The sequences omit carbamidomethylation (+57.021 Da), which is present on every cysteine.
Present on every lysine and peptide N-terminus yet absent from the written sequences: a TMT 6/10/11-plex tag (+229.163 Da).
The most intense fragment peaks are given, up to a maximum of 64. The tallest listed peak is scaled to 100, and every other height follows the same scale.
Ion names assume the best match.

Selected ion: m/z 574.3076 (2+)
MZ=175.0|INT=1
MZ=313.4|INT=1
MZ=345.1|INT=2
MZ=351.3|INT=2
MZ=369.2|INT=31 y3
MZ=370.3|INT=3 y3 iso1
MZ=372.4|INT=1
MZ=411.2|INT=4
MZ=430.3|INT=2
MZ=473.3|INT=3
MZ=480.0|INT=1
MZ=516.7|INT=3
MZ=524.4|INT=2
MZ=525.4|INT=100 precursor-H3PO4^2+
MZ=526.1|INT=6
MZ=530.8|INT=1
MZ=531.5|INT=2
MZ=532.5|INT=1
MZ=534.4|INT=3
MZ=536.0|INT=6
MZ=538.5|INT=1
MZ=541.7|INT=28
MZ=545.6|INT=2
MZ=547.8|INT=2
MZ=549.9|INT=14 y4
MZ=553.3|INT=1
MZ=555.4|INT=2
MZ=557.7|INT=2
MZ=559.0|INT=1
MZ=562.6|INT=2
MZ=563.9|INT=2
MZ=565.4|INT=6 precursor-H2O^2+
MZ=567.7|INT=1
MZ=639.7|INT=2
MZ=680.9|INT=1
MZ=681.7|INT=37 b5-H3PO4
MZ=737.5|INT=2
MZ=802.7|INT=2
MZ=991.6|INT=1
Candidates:
1) TVPAT(ph)PPR, possible
2) T(ph)VPATPPR, unlikely
Neutral mass: 1146.601 Da

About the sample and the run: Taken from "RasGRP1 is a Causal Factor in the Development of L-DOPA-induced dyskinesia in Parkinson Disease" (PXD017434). The material is from Mus musculus. Digest: trypsin. Instrument and fragmentation method: Orbitrap Fusion, CID. Fragment m/z values are accurate only to about 0.5.